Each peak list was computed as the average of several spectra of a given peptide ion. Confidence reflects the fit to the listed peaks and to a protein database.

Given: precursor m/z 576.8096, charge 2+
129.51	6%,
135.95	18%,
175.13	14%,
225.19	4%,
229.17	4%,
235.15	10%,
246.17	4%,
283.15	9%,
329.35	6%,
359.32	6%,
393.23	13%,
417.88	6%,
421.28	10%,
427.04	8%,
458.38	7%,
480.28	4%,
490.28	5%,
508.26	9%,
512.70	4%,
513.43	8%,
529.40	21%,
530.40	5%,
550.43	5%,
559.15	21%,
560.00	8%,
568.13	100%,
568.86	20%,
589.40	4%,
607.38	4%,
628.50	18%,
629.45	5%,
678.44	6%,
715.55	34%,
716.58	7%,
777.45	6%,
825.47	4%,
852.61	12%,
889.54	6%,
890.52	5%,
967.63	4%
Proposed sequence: QGDHSVAVLAR
Certainty: secure
Lower-ranked matches: none in contention
Chemical formula: C48H81N17O16
Monoisotopic mass: 1151.6047 Da
Identified fragments: 175.13 y1; 246.17 y2; 359.32 y3; 458.38 y4; 529.40 y5; 628.50 y6; 715.55 y7; 852.61 y8; 427.04 y8(2+); 967.63 y9; 229.17 y2-NH3; 283.15 b3-H2O; 421.28 b4-NH3; 508.26 b5-NH3; 607.38 b6-NH3; 678.44 b7-NH3; 777.45 b8-NH3; 889.54 b9-H2O; 568.13 precursor-H2O(2+); 530.40 y5 iso1; 629.45 y6 iso1; 716.58 y7 iso1

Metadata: Species of origin: Zea mays. How were the ions fragmented? By HCD. Fragment tolerance: 0.5 m/z.